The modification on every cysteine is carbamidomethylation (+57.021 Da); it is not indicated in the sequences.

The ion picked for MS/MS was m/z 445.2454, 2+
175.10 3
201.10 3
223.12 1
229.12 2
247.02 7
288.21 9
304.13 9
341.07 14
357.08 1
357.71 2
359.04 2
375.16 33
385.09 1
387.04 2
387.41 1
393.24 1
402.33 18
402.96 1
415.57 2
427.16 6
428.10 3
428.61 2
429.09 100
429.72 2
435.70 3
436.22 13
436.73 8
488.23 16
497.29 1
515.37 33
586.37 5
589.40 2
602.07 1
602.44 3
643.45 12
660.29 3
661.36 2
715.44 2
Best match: (+27.99)-FAGALNLR [highly likely, 90%]
Modified residues: formylation on the N-terminus; Elemental formula: C40H64N12O11; Precursor mass error: -6.2 ppm; Bond coverage: 6 of 7; Neutral mass: 888.476 Da; Order not shown by the fragments: F1-A2
Peak labels:
175.10	y1+
229.12	b2-H2O+
247.02	b2+
288.21	y2+
304.13	b3+
375.16	b4+
402.33	y3+
436.22	p-H2O++
488.23	b5+
515.37	y4+
586.37	y5+
602.44	b6+
643.45	y6+
715.44	b7+

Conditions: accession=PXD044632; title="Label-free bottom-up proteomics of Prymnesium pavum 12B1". The analysed material came from Prymnesium parvum. Recorded for this sample: strain: 12B1; material: lyophilized cell pellet; extract: tryptic peptides (urea/SDS lysate). Proteolysis: trypsin. Note that the data were acquired on Orbitrap Fusion with CID fragmentation. Fragment masses are of low resolution, good to about 0.5 m/z.